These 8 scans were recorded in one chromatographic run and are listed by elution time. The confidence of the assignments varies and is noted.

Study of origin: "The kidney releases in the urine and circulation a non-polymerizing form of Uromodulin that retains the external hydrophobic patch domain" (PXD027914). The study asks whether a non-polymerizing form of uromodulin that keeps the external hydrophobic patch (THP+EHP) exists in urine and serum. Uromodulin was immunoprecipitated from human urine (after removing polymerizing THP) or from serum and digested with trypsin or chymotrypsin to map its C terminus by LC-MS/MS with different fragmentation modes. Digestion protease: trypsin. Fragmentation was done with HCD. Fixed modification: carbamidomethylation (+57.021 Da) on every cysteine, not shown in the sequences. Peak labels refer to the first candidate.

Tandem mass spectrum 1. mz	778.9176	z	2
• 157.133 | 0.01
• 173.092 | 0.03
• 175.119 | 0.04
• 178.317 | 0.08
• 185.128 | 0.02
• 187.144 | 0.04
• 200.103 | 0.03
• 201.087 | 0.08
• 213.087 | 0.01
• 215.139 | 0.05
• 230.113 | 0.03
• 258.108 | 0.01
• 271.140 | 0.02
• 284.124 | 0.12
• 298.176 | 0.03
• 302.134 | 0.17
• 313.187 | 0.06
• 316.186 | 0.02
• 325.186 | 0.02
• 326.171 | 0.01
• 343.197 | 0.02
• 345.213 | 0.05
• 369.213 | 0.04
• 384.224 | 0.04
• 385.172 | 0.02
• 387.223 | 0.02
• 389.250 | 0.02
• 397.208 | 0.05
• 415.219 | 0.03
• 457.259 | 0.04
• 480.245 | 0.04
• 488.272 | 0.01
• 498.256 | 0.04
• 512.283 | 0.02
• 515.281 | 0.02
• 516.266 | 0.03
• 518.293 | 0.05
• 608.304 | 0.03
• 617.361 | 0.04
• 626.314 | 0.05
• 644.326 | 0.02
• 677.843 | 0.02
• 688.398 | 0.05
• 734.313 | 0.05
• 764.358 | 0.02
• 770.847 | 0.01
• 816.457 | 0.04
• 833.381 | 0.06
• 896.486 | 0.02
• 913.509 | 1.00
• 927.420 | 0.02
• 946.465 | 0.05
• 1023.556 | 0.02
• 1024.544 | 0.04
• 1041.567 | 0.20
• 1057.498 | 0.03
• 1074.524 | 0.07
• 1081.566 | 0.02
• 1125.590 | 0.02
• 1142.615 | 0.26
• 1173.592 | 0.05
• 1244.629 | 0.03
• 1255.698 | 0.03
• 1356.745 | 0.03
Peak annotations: 157.13 -> a2+; 185.13 -> b2+; 313.19 -> b3+; 345.21 -> y3+; 384.22 -> b4+; 677.84 -> y12-H2O++; 734.31 -> y6+; 833.38 -> y7+; 946.47 -> y8+; 1057.50 -> y9-NH3+; 1074.52 -> y9+; 1173.59 -> y10+; 1244.63 -> y11+
Best hit: IAQAVQLVCNDPTK
ID confidence: 90%
Alternative assignments: -

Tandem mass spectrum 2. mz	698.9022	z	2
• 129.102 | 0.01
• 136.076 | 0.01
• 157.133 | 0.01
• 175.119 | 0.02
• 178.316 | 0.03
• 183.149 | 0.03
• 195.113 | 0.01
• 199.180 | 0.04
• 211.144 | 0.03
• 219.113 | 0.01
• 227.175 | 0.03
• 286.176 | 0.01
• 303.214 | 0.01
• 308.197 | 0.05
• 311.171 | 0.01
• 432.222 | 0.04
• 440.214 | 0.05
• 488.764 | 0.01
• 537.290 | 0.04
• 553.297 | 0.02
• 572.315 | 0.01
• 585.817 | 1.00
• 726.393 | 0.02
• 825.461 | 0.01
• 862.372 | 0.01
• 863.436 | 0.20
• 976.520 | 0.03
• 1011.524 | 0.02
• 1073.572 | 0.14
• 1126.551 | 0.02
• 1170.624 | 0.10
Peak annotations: 175.12 -> y1+; 183.15 -> internal-LP-CO; 195.11 -> internal-PP; 199.18 -> a2+; 211.14 -> internal-LP; 227.18 -> b2+; 308.20 -> internal-LPP; 432.22 -> y7++; 488.76 -> y8++; 537.29 -> y9++; 585.82 -> y10++; 863.44 -> y7+; 976.52 -> y8+; 1073.57 -> y9+; 1170.62 -> y10+
Best hit: ILPPLPNTQFTR
ID confidence: 80%
Alternative assignments: LLPPLPNTQFTR (10%)
I/L variants: identical fragment masses.

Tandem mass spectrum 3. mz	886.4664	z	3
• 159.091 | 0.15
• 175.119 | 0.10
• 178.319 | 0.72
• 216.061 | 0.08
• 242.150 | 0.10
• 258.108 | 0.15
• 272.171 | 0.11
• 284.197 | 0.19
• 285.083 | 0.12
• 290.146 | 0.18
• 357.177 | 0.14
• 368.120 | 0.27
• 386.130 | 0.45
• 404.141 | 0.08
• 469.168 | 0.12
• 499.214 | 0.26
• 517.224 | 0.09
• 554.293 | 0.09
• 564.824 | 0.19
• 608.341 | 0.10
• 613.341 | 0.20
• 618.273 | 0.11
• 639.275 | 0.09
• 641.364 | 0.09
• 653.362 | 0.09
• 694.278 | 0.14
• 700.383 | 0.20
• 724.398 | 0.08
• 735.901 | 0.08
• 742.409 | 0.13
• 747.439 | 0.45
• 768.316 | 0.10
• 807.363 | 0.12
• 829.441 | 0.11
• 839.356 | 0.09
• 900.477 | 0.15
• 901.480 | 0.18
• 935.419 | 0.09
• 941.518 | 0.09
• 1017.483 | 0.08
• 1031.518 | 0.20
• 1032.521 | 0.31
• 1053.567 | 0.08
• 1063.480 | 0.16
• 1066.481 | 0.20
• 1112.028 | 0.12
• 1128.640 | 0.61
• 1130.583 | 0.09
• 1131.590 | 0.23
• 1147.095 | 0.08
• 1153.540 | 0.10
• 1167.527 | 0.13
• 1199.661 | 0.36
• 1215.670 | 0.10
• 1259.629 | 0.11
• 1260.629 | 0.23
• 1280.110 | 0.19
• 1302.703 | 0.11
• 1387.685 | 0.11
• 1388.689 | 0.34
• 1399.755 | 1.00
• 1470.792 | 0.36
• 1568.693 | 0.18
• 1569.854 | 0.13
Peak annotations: 216.06 -> b2+; 242.15 -> internal-AVA; 284.20 -> internal-LAV; 285.08 -> b3-H2O+; 386.13 -> b4-H2O+; 404.14 -> b4+; 499.21 -> b5-H2O+; 517.22 -> b5+; 564.82 -> y10++; 608.34 -> y11++; 618.27 -> b6+; 700.38 -> y13++; 735.90 -> y14++; 747.44 -> y6+; 941.52 -> y18++; 1017.48 -> b10+; 1128.64 -> y10+; 1215.67 -> y11+; 1302.70 -> y12+; 1399.76 -> y13+; 1470.79 -> y14+; 1569.85 -> y15+
Best hit: [+43.0058]-DGSTITGTQLAVAPSSPGNLPYQLVK
ID confidence: 85%
Alternative assignments: -

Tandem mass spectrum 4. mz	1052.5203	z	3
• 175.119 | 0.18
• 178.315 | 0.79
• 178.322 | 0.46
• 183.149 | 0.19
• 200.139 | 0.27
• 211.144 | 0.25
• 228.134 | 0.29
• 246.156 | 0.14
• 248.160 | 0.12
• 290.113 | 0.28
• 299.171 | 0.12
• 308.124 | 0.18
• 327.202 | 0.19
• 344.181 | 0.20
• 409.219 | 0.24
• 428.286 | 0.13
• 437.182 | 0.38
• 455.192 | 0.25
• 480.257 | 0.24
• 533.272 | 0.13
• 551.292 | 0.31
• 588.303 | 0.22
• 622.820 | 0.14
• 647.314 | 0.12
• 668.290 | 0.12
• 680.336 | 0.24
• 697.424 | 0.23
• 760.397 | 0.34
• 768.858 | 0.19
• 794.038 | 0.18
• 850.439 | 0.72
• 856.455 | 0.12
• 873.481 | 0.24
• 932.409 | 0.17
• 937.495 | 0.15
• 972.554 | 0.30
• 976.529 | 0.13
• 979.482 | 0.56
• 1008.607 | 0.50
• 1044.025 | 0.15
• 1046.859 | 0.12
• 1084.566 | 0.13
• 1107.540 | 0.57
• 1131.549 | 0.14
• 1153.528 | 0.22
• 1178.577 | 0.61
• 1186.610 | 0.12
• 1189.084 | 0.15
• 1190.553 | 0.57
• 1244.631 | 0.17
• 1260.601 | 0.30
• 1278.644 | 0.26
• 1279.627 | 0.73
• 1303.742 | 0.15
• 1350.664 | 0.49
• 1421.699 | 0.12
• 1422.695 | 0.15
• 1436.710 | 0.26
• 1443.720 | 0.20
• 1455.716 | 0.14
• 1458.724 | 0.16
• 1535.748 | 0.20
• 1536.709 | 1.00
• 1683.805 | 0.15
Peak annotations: 175.12 -> y1+; 200.14 -> internal-NL-CO; 228.13 -> internal-NL; 246.16 -> y2+; 299.17 -> b3+; 409.22 -> y3+; 480.26 -> y4+; 533.27 -> b5+; 551.29 -> y5+; 647.31 -> b6+; 680.34 -> y6+; 760.40 -> b7+; 850.44 -> y8+; 856.46 -> b8-NH3+; 873.48 -> b8+; 972.55 -> b9+; 979.48 -> y9+; 1107.54 -> y10+; 1178.58 -> y11+; 1189.08 -> y23-H2O++; 1279.63 -> y12+; 1350.66 -> y13+; 1421.70 -> y14+; 1422.70 -> y14+ isotope; 1455.72 -> b14-NH3+; 1535.75 -> y15+
Best hit: VAQAYNLIVDGQAEFNAATAQEGLEAAYAR as its M+1 isotope
ID confidence: 95%
Alternative assignments: -

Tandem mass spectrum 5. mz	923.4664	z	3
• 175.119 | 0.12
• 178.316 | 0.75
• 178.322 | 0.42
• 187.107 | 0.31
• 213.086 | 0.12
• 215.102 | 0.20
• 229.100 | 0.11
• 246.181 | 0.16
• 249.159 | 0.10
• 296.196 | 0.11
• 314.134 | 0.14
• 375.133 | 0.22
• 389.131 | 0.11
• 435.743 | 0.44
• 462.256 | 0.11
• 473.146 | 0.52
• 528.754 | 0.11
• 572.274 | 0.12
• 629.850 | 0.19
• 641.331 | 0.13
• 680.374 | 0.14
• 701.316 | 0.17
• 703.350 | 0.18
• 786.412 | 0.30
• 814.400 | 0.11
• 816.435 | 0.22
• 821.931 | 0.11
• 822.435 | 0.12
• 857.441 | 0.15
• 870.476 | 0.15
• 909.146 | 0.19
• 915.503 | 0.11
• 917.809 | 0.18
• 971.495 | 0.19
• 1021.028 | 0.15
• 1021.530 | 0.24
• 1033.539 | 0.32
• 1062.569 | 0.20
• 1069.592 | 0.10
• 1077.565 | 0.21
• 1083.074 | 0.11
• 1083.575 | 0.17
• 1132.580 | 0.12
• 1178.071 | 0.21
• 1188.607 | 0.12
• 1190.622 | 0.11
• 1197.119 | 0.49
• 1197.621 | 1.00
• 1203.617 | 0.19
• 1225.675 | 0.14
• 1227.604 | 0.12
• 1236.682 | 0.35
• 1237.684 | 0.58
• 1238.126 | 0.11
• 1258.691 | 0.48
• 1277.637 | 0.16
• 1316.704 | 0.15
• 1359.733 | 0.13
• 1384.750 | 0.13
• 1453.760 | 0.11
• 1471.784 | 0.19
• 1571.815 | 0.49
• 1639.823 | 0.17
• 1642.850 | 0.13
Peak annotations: 187.11 -> a2+; 215.10 -> b2+; 246.18 -> y2+; 375.13 -> b3+; 462.26 -> y4+; 1033.54 -> y19++; 1083.07 -> y20++; 1083.58 -> y20++ isotope; 1132.58 -> y10+; 1188.61 -> y22-NH3++; 1197.12 -> y22++; 1197.62 -> y22++ isotope; 1203.62 -> y11+; 1316.70 -> y12+; 1453.76 -> y13+; 1639.82 -> y15+
Best hit: DVCPMVAELIGEHLAENQLSVTDVK as its M+1 isotope
ID confidence: 90%
Alternative assignments: -

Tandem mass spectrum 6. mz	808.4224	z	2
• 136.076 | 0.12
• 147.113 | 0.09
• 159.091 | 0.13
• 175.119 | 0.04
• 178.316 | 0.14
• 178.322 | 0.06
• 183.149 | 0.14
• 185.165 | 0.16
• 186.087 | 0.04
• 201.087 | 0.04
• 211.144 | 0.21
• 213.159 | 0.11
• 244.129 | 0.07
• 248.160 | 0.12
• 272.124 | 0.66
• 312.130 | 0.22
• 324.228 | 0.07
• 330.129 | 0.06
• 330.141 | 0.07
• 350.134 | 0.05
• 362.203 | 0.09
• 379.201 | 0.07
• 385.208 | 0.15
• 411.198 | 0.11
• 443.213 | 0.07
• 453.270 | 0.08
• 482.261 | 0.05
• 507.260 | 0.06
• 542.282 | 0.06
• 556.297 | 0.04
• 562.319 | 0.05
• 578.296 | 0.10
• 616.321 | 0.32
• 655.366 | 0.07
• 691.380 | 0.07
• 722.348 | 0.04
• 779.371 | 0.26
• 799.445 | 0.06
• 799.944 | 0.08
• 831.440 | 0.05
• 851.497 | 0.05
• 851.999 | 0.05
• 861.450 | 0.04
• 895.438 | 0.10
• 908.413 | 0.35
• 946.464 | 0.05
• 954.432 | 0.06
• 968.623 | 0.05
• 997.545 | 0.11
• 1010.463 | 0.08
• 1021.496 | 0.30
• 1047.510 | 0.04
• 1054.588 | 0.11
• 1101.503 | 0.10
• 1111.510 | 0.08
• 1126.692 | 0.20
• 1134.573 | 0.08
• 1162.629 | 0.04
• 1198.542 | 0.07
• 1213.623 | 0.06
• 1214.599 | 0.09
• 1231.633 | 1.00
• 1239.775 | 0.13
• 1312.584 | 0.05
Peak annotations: 147.11 -> y1+; 183.15 -> internal-LP-CO; 211.14 -> internal-LP; 244.13 -> a2+; 248.16 -> y2+; 272.12 -> b2+; 324.23 -> internal-LLP; 362.20 -> y3+; 385.21 -> b3+; 453.27 -> internal-PLIE; 482.26 -> b4+; 562.32 -> y5+; 616.32 -> y11++; 722.35 -> y6+; 779.37 -> y7+; 908.41 -> y8+; 1021.50 -> y9+; 1134.57 -> y10+; 1213.62 -> y11-H2O+; 1214.60 -> y11-NH3+; 1231.63 -> y11+
Best hit: [+43.0058]-DLLPLIEGCTVNTK
ID confidence: 85%
Alternative assignments: -

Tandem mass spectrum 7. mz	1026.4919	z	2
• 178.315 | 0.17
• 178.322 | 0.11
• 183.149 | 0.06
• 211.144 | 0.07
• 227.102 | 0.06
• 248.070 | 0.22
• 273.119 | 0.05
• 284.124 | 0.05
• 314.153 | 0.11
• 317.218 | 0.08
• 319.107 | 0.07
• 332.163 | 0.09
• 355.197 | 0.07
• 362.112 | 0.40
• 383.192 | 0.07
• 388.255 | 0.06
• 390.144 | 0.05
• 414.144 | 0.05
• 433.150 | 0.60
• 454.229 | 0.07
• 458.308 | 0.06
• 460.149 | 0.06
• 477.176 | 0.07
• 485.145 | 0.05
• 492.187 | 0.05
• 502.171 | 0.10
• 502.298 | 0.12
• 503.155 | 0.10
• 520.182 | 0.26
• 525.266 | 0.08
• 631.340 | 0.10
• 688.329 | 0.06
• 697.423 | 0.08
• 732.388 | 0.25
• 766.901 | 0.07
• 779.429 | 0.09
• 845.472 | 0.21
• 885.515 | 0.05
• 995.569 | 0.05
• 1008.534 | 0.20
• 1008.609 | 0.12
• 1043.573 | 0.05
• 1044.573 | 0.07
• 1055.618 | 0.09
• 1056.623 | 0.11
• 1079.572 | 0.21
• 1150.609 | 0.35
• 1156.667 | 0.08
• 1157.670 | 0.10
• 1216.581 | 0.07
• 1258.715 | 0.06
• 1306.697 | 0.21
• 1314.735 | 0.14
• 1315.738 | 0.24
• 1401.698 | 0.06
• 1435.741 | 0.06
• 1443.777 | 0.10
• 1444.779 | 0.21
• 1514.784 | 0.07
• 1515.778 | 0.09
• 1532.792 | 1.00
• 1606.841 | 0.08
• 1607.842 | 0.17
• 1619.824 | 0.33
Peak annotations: 227.10 -> internal-PE; 248.07 -> b2+; 273.12 -> internal-NAS; 284.12 -> internal-PEG; 317.22 -> y3+; 362.11 -> b3+; 383.19 -> internal-PEGV; 388.26 -> y4+; 433.15 -> b4+; 454.23 -> internal-PEGVA; 492.19 -> a5+; 502.17 -> b5-H2O+; 502.30 -> y5+; 503.16 -> b5-NH3+; 520.18 -> b5+; 525.27 -> internal-PEGVAA; 631.34 -> y6+; 732.39 -> y7+; 766.90 -> y15++; 845.47 -> y8+; 1008.53 -> y9+; 1079.57 -> y10+; 1150.61 -> y11+; 1306.70 -> y13+; 1435.74 -> y14+; 1514.78 -> y15-H2O+; 1515.78 -> y15-NH3+; 1532.79 -> y15+; 1619.82 -> y16+
Best hit: [+43.0058]-GM[+15.9949]NASPEGVAAYLTENAGKL
ID confidence: 90%
Alternative assignments: -

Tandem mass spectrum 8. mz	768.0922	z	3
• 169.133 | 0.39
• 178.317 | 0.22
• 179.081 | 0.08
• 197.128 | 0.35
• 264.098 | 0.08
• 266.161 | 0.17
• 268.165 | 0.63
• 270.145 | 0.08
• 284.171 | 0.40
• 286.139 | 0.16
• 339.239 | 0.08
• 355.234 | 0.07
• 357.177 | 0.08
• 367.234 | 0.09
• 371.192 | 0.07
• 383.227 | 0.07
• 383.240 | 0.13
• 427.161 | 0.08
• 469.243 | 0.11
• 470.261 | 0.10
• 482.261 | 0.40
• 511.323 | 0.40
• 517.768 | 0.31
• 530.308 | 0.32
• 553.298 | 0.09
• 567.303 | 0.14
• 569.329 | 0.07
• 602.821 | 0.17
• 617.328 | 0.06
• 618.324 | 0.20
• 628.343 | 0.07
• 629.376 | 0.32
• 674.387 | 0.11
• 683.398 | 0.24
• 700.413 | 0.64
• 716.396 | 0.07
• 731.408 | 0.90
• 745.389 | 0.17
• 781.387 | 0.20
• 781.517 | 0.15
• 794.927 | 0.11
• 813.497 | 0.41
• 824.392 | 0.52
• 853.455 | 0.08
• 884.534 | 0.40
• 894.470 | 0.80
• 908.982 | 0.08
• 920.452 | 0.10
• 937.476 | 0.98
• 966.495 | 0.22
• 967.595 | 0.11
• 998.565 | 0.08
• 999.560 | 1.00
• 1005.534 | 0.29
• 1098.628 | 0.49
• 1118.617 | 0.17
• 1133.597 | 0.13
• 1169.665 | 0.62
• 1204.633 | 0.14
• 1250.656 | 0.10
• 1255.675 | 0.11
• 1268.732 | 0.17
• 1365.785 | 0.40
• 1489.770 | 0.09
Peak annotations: 169.13 -> internal-PV-CO; 179.08 -> a1+; 197.13 -> internal-PV; 264.10 -> b2+; 266.16 -> y2-H2O+; 268.17 -> internal-PVA; 270.15 -> internal-PTA; 284.17 -> y2+; 286.14 -> internal-AVD; 355.23 -> internal-ALAV; 357.18 -> internal-AVDA; 367.23 -> internal-PVAV; 371.19 -> internal-DALA; 383.23 -> internal-PTAI; 383.24 -> y3+; 427.16 -> b3+; 469.24 -> b8++; 482.26 -> internal-PVAVD; 517.77 -> b9++; 530.31 -> y4+; 553.30 -> internal-PVAVDA; 567.30 -> b10++; 602.82 -> b11++; 629.38 -> y5+; 674.39 -> y13-H2O++; 683.40 -> y13++; 700.41 -> y6+; 745.39 -> b14++; 813.50 -> y7+; 824.39 -> b7+; 884.53 -> y8+; 920.45 -> b8-NH3+; 937.48 -> b8+; 999.56 -> y9+; 1098.63 -> y10+; 1133.60 -> b10+; 1169.67 -> y11+; 1204.63 -> b11+; 1268.73 -> y12+; 1365.79 -> y13+; 1489.77 -> b14+
Best hit: [+43.0058]-YGYKPTAIPVAVDALAVFVHK
ID confidence: 70%
Alternative assignments: -